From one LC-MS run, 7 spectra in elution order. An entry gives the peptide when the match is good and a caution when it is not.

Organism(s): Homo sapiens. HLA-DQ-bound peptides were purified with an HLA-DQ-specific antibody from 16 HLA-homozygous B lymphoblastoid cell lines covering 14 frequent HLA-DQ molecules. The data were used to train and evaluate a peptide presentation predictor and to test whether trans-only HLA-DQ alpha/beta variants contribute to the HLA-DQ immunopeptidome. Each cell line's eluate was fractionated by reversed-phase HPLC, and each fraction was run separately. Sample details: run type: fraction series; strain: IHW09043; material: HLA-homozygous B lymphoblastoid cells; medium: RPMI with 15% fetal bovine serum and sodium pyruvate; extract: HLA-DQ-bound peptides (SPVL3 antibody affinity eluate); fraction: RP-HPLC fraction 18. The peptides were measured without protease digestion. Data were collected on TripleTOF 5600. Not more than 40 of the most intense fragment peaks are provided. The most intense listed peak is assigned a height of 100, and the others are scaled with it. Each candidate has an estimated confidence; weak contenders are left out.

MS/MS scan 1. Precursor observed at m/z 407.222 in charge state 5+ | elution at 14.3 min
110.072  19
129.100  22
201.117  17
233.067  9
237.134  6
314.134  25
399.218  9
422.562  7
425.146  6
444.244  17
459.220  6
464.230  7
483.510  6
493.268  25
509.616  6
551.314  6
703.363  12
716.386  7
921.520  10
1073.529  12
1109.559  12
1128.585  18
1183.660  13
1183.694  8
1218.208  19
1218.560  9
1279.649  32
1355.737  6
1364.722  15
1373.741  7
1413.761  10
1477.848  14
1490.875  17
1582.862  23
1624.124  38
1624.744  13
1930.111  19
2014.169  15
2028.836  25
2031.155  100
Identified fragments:
mz,ion
464.23,y_4
422.56,y_11 3+
1364.72,y_12
493.27,y_13 3+
314.13,b_3
1128.59,b_10
703.36,y_6-NH3
444.24,y_8-NH3 2+
110.07,imm H
Sequence: TPDIQLVHHSAIQKSTKE [very likely, 90%]
Modifications: none | Calculated monoisotopic mass: 2031.0749 Da | Intensity explained: 23% | Taxon: Homo sapiens

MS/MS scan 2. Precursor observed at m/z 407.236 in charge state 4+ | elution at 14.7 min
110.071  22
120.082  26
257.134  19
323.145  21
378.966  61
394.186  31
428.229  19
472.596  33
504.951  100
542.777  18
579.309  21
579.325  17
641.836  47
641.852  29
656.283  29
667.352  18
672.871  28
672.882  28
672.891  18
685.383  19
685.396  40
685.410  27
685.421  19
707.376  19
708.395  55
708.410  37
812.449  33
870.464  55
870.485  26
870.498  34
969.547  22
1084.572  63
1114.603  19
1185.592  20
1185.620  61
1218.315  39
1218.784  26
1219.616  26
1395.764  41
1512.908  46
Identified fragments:
mz,ion
672.88,y_13 2+
708.40,y_14 2+
472.60,y_14 3+
504.95,y_15 3+
378.97,y_15 4+
1395.76,b_14
110.07,imm H
Sequence: LPAGPRPSTPGRAHLV [likely, 65%]

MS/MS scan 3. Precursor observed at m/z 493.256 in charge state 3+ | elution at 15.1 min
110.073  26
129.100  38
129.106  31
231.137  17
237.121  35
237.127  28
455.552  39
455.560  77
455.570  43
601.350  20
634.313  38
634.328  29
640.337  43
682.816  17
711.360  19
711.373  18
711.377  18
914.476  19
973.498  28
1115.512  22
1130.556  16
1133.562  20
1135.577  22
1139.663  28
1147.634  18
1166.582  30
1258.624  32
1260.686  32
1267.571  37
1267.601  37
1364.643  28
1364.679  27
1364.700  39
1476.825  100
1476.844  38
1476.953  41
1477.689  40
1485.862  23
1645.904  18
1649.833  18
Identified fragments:
mz,ion
1166.58,y_11
1267.60,y_12
634.31,y_12 2+
1364.68,y_13
455.56,y_13 3+
Sequence: LPTYDEAEKAKAAA [toss-up, 60%]

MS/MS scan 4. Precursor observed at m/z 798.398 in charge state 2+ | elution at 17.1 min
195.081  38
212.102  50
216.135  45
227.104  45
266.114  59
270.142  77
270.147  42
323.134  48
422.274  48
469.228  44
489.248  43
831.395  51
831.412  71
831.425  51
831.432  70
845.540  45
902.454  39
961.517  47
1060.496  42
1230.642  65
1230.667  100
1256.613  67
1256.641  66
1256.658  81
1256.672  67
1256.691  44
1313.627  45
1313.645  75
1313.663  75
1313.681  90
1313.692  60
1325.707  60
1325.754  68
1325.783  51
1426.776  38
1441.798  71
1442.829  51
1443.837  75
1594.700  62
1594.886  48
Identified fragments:
mz,ion
831.41,y_7
902.45,y_8
1256.64,y_12
1313.66,y_13
212.10,b_2
266.11,b_3-NH3
323.13,b_4-NH3
Sequence: NPAGPVASAPELESKE [very likely, 90%]
Modifications: none | Calculated monoisotopic mass: 1594.7839 Da | Intensity explained: 18% | Taxon: Homo sapiens

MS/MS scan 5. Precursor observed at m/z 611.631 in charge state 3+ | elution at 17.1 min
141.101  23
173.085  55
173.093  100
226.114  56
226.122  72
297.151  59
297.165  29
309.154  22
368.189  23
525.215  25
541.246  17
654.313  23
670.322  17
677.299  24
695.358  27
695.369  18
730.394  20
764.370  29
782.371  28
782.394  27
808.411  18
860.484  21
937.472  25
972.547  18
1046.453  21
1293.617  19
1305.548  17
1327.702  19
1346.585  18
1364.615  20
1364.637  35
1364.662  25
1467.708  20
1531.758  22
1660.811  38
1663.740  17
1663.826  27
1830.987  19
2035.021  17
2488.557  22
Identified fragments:
mz,ion
173.09,y_2
782.37,b_9
1293.62,b_14
1364.64,b_15
1660.81,b_18
226.12,y_3-H2O
808.41,y_9-H2O
764.37,b_9-H2O
Sequence: GPSPGEGISPQSAQAPQAPG [toss-up, 60%]

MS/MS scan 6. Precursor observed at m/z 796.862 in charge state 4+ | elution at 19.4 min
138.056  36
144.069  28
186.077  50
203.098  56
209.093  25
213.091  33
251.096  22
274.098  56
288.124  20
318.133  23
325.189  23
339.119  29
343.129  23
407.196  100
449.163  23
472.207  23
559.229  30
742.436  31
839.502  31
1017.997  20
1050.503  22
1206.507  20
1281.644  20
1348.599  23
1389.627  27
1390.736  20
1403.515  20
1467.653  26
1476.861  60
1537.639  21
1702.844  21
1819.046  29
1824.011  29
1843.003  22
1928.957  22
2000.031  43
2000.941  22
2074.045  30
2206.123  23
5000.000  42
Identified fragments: -
Sequence: no reliable match

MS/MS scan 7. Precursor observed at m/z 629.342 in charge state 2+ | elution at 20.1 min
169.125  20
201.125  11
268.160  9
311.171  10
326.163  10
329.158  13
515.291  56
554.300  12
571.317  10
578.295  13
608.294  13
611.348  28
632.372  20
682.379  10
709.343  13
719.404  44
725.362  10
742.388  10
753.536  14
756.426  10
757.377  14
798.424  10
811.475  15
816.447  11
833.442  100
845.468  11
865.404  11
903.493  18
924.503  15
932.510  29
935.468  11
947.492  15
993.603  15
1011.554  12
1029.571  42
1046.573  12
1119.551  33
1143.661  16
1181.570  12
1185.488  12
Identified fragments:
mz,ion
632.37,y_6
719.40,y_7
833.44,y_8
932.51,y_9
1029.57,y_10
515.29,y_10 2+
1011.55,y_10-H2O
608.29,b_6-H2O
201.13,a_2
311.17,int PVN
Sequence: DLPVNSGVTRIS [very likely, 90%]
Modifications: none | Calculated monoisotopic mass: 1256.6725 Da | Intensity explained: 45% | Taxon: Homo sapiens